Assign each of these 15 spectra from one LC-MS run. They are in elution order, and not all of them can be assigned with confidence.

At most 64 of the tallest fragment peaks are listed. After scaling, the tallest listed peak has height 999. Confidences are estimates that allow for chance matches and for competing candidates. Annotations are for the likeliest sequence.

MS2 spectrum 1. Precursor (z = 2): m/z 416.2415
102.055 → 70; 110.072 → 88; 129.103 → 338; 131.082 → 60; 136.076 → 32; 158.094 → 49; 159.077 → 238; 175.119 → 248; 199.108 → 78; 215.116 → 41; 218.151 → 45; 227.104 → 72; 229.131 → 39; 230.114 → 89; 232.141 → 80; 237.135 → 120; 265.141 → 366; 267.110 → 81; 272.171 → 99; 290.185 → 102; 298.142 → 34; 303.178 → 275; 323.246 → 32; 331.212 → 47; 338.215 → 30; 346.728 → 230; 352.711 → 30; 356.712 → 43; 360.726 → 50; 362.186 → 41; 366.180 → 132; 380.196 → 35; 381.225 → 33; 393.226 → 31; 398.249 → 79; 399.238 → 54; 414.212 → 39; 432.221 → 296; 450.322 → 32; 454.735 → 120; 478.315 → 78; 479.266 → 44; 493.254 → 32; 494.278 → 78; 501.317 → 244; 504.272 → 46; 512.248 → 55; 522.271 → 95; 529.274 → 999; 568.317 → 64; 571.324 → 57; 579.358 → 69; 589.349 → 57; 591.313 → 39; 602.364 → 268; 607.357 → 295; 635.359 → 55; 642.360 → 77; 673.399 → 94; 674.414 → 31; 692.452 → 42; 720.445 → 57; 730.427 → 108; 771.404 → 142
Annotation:
131.082  a_2
158.094  y_1-NH3
159.077  b_2
175.119  y_1
215.116  y_2-NH3
230.114  b_3
232.141  y_2
331.212  y_3
356.712  y_8-H2O++
501.317  y_5
602.364  y_6
673.399  y_7
730.427  y_8
Proposed peptide: TGATGLVGR, probability 99%
PTMs: none | Explained intensity: 23% | Bond coverage: 7 of 8 | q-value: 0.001 | Termini: one end was not made by the enzyme

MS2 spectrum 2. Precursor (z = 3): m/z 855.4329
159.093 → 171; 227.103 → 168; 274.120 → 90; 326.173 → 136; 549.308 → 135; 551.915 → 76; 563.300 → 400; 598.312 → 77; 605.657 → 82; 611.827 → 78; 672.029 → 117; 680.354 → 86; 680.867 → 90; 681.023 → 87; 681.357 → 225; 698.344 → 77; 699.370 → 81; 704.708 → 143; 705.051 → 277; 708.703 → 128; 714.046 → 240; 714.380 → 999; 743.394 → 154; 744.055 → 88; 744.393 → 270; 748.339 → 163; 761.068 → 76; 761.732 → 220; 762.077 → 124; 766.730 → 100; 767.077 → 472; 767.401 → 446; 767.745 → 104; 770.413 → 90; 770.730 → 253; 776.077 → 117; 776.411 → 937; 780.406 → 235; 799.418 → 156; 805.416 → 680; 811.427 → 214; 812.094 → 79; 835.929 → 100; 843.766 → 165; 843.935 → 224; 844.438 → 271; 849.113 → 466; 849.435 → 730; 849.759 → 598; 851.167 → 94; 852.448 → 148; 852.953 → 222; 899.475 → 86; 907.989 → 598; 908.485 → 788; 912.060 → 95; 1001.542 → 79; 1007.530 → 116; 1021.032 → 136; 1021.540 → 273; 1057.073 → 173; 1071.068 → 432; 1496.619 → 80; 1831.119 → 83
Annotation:
159.093  imm. W
563.300  b_9++
611.827  b_10++
680.354  b_11++
744.393  b_12++
748.339  y_6
843.935  b_14++
844.438  b_14++ isotope
899.475  b_15-NH3++
907.989  b_15++
908.485  b_15++ isotope
1021.032  b_17++
1021.540  b_17++ isotope
Proposed peptide: LRVYRGENHPHQAQKPEVWSM picked at isotope +2, probability 80% / LRVYRGENHPHQAQ(deam)KPEVWSM picked at isotope +1, probability 5% / another sequence or form, probability 15%

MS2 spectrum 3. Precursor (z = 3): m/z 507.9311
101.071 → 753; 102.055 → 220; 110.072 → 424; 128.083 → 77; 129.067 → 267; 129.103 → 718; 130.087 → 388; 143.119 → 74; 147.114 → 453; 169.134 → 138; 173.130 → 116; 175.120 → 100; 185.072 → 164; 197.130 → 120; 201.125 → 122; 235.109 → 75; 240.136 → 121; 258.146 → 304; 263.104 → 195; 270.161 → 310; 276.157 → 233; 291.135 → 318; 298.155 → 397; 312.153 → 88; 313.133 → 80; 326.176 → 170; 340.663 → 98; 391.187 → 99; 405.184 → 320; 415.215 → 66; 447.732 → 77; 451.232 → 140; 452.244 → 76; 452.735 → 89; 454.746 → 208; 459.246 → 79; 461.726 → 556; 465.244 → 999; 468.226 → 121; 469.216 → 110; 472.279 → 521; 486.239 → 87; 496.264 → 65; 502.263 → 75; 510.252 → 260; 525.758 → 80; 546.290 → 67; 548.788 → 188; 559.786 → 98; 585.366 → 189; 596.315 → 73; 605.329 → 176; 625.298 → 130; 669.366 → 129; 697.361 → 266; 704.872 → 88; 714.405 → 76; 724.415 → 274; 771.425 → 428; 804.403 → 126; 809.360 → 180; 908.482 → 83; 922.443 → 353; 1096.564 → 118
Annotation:
101.071  a_2
102.055  imm. E
110.072  imm. H
129.067  b_2
129.103  y_1-H2O
130.087  y_1-NH3
147.114  y_1
258.146  y_2-H2O
276.157  y_2
454.746  y_8++
465.244  y_12+++
469.216  b_9++
472.279  y_4
486.239  internal AWLS(fo)
525.758  b_10++
585.366  y_5
697.361  y_12++
714.405  y_6
771.425  y_7
908.482  y_8
Proposed peptide: GAWLS(fo)AHGELPVEK, probability 85% / another sequence or form, probability 15%
PTMs: formylation on S5 | Explained intensity: 50% | Bond coverage: 8 of 13 | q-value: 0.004

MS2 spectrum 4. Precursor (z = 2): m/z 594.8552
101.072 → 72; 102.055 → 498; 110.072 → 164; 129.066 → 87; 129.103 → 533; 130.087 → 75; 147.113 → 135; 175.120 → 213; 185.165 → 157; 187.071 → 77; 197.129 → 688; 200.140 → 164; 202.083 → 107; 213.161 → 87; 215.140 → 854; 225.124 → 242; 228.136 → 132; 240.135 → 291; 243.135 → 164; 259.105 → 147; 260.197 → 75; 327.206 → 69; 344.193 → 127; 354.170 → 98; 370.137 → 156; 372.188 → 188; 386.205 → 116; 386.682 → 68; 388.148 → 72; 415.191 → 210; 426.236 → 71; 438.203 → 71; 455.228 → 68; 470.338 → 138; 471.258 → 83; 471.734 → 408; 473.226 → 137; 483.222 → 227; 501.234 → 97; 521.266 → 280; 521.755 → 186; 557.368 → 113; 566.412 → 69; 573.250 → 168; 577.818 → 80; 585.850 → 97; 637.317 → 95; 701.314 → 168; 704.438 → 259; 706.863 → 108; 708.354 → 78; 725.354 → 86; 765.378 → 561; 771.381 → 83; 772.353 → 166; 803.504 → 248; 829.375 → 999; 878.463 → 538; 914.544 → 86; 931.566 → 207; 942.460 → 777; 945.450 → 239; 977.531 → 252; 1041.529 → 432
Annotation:
101.072  imm. Q
102.055  a_1
129.103  y_1-H2O
130.087  y_1-NH3
147.113  y_1
240.135  b_2-H2O
260.197  y_2
386.205  b_3
470.338  y_4
557.368  y_5
585.850  prec-H2O++
704.438  y_6
803.504  y_7
914.544  y_8-NH3
931.566  y_8
Proposed peptide: EKQVFSPIIK, probability 99%
PTMs: none | Explained intensity: 21% | Bond coverage: 7 of 9 | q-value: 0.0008 | Termini: one end was not made by the enzyme

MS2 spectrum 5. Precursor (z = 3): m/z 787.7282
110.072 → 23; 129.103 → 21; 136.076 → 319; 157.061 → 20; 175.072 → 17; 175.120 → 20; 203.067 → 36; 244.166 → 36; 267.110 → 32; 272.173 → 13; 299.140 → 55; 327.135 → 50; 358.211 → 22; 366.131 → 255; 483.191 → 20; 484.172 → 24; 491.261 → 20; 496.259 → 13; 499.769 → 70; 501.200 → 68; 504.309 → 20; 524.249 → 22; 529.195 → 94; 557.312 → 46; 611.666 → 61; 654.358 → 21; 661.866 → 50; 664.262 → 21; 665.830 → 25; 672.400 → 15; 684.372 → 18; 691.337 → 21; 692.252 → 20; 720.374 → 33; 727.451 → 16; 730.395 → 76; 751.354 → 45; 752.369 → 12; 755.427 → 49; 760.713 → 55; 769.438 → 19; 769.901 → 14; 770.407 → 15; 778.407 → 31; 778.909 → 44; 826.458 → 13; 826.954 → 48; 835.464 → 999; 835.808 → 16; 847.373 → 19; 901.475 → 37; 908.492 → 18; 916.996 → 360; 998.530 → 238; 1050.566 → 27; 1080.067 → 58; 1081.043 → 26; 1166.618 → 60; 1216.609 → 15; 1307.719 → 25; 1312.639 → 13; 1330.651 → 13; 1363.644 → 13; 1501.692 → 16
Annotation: no assignments
Proposed peptide: none found

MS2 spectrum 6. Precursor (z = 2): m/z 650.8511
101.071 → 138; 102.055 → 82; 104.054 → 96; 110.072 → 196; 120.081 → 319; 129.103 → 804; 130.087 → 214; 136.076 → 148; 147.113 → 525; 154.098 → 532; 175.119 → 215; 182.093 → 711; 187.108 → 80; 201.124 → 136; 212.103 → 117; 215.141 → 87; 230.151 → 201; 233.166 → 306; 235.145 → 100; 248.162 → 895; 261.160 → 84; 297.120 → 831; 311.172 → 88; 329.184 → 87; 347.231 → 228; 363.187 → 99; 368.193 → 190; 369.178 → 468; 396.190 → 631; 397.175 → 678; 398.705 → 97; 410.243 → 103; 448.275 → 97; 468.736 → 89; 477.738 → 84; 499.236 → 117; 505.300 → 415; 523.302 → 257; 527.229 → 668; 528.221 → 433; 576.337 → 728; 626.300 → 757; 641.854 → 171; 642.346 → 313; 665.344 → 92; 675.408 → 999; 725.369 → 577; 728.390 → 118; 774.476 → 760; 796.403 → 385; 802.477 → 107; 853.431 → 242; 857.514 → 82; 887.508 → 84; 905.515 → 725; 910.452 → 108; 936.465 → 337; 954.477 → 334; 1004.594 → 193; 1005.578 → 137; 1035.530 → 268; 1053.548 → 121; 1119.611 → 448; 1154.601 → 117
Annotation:
101.071  a_1
104.054  imm. M
129.103  y_1-H2O
130.087  y_1-NH3
147.113  y_1
182.093  b_2-H2O
201.124  internal TV
230.151  y_2-H2O
248.162  y_2
297.120  b_3
329.184  internal VAGT
347.231  y_3
368.193  a_4
396.190  b_4
448.275  y_4
499.236  a_5
505.300  y_5
527.229  b_5
576.337  y_6
626.300  b_6
641.854  prec-H2O++
642.346  prec-NH3++
675.408  y_7
725.369  b_7
774.476  y_8
796.403  b_8
853.431  b_9
887.508  y_9-H2O
905.515  y_9
936.465  b_10-H2O
954.477  b_10
1004.594  y_10
1035.530  b_11-H2O
1053.548  b_11
1154.601  b_12
Proposed peptide: QAD(-h2o)VMVVAGTVTK, probability 45% / another sequence or form, probability 55%

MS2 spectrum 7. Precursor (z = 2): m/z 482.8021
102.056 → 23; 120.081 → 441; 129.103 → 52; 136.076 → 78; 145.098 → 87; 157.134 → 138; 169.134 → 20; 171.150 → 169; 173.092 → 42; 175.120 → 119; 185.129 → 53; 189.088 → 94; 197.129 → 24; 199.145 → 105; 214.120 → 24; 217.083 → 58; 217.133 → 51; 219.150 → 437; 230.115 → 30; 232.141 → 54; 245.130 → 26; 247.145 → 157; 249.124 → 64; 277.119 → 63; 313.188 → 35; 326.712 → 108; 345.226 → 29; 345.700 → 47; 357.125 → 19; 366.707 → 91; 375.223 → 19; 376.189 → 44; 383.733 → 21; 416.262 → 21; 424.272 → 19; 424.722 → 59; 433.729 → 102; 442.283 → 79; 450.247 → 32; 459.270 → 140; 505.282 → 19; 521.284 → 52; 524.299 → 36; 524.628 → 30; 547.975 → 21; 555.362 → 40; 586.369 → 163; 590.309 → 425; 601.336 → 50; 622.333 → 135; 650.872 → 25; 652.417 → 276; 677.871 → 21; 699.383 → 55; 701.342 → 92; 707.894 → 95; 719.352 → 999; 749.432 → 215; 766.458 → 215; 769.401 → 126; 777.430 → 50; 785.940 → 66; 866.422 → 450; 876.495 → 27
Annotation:
171.150  a_2
199.145  b_2
313.188  b_3
326.712  y_6++
375.223  y_7-NH3++
383.733  y_7++
442.283  y_4
555.362  y_5
652.417  y_6
749.432  y_7-NH3
766.458  y_7
Proposed peptide: VVNPLGRPL, probability 95%
PTMs: none | Explained intensity: 18% | Bond coverage: 4 of 8 | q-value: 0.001 | Termini: one end was not made by the enzyme

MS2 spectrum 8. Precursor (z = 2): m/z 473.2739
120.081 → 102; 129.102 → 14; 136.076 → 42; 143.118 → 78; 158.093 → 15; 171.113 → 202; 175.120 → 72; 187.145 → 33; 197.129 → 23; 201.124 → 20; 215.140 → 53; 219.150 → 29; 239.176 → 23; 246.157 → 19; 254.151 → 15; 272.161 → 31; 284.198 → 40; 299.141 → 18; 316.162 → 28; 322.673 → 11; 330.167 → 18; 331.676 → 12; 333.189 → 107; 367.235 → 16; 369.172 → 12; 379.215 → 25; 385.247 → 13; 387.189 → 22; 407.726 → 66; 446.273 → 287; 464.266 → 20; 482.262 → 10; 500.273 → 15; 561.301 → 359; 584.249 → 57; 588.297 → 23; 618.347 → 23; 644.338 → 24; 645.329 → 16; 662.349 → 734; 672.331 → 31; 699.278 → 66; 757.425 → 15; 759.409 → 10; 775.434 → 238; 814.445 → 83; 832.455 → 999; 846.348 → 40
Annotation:
143.118  a_2
158.093  y_1-NH3
171.113  b_2
175.120  y_1
187.145  internal LT-CO
197.129  internal LT-H2O
201.124  internal IS
215.140  internal LT
246.157  y_2
254.151  internal GLT-H2O
272.161  internal GLT
284.198  b_3
316.162  y_3-NH3
322.673  y_6-H2O++
330.167  internal LTD
331.676  y_6++
333.189  y_3
367.235  b_4-H2O
379.215  y_7-H2O++
385.247  b_4
387.189  internal GLTD
407.726  y_8-H2O++
446.273  y_4
464.266  prec-H2O++
482.262  b_5-H2O
500.273  b_5
561.301  y_5
644.338  y_6-H2O
662.349  y_6
757.425  y_7-H2O
775.434  y_7
814.445  y_8-H2O
832.455  y_8
Proposed peptide: IGLTDISAR, probability 99%
PTMs: none | Explained intensity: 88% | Bond coverage: 8 of 8 | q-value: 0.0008 | Termini: one end was not made by the enzyme

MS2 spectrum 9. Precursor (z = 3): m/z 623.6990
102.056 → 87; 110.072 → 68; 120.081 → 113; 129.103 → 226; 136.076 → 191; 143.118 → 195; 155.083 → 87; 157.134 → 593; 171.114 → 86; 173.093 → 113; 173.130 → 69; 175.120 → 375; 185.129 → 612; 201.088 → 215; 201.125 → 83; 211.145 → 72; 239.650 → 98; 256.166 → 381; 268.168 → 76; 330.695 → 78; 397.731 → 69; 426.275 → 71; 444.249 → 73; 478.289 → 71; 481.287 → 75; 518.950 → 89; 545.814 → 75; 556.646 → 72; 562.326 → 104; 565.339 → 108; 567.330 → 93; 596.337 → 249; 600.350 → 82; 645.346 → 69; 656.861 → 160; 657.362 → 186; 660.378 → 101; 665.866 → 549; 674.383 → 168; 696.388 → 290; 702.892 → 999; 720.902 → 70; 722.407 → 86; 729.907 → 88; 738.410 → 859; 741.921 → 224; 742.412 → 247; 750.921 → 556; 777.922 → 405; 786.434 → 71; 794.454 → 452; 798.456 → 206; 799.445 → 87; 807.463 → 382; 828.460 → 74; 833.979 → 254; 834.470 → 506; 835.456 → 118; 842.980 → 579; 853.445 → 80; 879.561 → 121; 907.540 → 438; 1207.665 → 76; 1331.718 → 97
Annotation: no assignments
Proposed peptide: none found

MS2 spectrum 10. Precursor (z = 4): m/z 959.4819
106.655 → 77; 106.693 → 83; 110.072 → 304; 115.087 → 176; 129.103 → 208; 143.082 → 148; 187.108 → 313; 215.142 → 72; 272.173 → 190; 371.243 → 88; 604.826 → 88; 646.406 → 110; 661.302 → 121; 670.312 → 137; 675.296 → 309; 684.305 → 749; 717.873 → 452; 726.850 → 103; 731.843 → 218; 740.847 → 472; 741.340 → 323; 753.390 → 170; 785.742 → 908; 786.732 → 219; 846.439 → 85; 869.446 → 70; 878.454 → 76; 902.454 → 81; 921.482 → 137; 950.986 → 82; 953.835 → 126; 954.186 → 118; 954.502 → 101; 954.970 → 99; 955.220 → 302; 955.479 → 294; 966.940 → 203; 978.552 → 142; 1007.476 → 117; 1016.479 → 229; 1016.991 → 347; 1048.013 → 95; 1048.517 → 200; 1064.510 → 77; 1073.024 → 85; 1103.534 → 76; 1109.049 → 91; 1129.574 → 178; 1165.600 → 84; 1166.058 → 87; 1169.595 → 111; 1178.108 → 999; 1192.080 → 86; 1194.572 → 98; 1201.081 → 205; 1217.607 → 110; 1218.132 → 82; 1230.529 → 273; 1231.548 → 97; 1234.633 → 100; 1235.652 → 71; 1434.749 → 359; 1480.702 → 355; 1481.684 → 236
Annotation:
110.072  imm. H
272.173  y_2
371.243  y_3
604.826  y_10++
646.406  y_5
675.296  b_11-H2O++
684.305  b_11++
717.873  y_12++
731.843  b_12-H2O++
740.847  b_12++
753.390  y_13++
785.742  y_21+++
954.970  prec-H2O++++
955.220  prec-NH3++++
955.479  prec-NH3++++ isotope
966.940  b_16++
978.552  y_8
1007.476  b_17-H2O++
1016.479  b_17++
1064.510  b_18-NH3++
1073.024  b_18++
1129.574  y_20++
1169.595  y_21-NH3++
1178.108  y_21++
1192.080  b_21-H2O++
1201.081  b_21++
1230.529  b_10
1234.633  y_22++
1434.749  y_12
1480.702  b_12
Proposed peptide: NVW(ox)REDEVGEHLPPEEVLANAPETEGQFFKVPR, probability 30% / another sequence or form, probability 70%

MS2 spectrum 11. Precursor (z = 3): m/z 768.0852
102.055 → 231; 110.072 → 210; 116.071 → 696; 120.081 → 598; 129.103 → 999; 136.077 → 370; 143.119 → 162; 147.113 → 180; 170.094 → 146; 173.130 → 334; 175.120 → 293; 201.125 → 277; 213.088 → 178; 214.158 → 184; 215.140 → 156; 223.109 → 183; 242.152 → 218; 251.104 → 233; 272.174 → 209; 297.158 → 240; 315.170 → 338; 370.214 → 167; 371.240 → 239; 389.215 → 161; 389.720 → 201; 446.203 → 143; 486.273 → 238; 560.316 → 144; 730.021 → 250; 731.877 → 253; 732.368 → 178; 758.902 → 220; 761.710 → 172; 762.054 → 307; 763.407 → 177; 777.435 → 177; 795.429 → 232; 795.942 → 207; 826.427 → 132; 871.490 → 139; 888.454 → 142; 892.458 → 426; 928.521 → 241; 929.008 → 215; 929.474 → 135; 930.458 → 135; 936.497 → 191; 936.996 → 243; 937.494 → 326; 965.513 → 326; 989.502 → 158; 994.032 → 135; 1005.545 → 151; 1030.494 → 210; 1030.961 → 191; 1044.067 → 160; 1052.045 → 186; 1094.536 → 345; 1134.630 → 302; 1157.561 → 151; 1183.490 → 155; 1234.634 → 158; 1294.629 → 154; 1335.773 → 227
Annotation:
102.055  imm. E
116.071  y_1
136.077  imm. Y
173.130  a_2
201.125  b_2
215.140  y_2
297.158  b_3-H2O
315.170  b_3
446.203  b_4
928.521  y_17++
936.996  b_17++
937.494  b_17++ isotope
994.032  y_18++
1044.067  b_19++
Proposed peptide: ISNMYEINEALRGPGKVITVP picked at isotope +1, probability 75% / another sequence or form, probability 25%

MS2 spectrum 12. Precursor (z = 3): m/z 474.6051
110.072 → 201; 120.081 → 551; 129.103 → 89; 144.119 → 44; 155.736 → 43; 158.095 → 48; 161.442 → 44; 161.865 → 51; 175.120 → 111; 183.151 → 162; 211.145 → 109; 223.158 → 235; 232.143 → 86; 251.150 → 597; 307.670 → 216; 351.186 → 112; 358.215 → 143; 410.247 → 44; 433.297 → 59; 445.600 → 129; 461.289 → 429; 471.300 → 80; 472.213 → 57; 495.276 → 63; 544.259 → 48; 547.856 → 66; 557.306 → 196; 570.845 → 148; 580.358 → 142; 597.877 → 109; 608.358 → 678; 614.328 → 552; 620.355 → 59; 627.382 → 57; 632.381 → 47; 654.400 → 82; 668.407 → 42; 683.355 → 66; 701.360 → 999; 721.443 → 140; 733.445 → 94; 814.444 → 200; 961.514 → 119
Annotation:
110.072  imm. H
120.081  imm. F
158.095  y_1-NH3
175.120  y_1
183.151  internal LP-CO
211.145  internal LP
223.158  a_2
232.143  y_2
251.150  b_2
307.670  y_6++
351.186  y_7++
358.215  internal PLF
433.297  a_4
461.289  b_4
471.300  internal LPLF
557.306  y_5
608.358  b_5
614.328  y_6
683.355  y_7-H2O
701.360  y_7
721.443  b_6
814.444  y_8
961.514  y_9
Proposed peptide: HLPLFLSGLT(-h2o)EGR, probability 55% / HLPLFLSGLTE(-h2o)GR, probability 30%

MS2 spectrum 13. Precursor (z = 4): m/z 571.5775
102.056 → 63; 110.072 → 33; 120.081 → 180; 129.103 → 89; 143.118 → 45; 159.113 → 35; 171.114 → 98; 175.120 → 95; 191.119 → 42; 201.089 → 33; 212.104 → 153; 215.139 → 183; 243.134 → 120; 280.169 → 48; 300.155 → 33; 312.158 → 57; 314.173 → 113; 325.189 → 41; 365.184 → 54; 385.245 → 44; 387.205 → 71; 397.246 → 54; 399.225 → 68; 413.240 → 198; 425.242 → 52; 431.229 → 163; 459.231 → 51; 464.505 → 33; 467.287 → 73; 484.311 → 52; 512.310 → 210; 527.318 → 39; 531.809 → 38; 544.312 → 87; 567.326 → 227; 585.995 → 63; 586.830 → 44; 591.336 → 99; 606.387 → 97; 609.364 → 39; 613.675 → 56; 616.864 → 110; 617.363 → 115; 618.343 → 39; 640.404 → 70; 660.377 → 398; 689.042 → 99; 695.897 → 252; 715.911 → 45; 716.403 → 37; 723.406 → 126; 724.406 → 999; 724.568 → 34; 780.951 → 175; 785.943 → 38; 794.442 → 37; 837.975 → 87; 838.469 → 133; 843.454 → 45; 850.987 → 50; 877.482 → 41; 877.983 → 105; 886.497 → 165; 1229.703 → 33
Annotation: no assignments
Proposed peptide: none found

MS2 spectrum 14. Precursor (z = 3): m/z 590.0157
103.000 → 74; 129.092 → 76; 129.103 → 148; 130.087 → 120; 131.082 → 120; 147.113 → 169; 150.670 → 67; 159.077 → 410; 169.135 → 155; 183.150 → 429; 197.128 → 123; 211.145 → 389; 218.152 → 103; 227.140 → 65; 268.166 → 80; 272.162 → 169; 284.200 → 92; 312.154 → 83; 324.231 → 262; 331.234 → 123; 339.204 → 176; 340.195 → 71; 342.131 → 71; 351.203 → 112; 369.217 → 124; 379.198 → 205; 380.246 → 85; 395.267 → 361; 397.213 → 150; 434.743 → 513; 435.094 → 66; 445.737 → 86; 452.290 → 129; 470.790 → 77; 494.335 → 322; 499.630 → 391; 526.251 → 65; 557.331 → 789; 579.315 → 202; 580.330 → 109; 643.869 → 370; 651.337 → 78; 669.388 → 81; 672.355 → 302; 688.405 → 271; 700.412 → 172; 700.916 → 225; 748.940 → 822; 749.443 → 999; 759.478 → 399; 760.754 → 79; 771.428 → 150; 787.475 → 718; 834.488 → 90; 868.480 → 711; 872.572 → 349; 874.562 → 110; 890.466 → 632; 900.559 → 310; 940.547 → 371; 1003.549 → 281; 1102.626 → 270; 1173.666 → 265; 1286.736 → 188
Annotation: no assignments
Proposed peptide: unknown

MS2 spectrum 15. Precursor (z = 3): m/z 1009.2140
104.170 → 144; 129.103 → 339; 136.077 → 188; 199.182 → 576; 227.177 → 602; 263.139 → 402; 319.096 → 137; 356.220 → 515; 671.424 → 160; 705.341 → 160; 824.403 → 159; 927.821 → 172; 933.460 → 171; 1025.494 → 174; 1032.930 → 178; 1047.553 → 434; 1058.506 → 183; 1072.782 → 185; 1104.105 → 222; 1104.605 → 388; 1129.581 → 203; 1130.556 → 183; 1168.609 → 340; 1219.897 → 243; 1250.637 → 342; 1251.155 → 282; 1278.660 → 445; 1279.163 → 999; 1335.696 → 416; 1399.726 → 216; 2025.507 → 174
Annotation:
129.103  y_1-H2O
136.077  imm. Y
199.182  a_2
227.177  b_2
356.220  b_3
1047.553  y_18++
1104.105  y_19++
1104.605  y_19++ isotope
1168.609  y_20++
1278.660  y_22++
1279.163  y_22++ isotope
1399.726  y_24++
Proposed peptide: LLELGYELGEEELNKAFQQFKVLADK picked at isotope +1, probability 60% / another sequence or form, probability 40%

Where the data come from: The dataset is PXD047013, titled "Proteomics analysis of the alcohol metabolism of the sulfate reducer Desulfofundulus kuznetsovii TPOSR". Source organism: Desulfofundulus sp. TPOSR. Experimental condition: strain: TPOSR (DSM 110707); genome: GCF_011393055.1; material: cells; treatment: lactate (20 mM) as electron donor; time: mid-exponential phase. Protease for the digest: trypsin. Mass spectrometer: Orbitrap Exploris 480. Fragmentation method: HCD.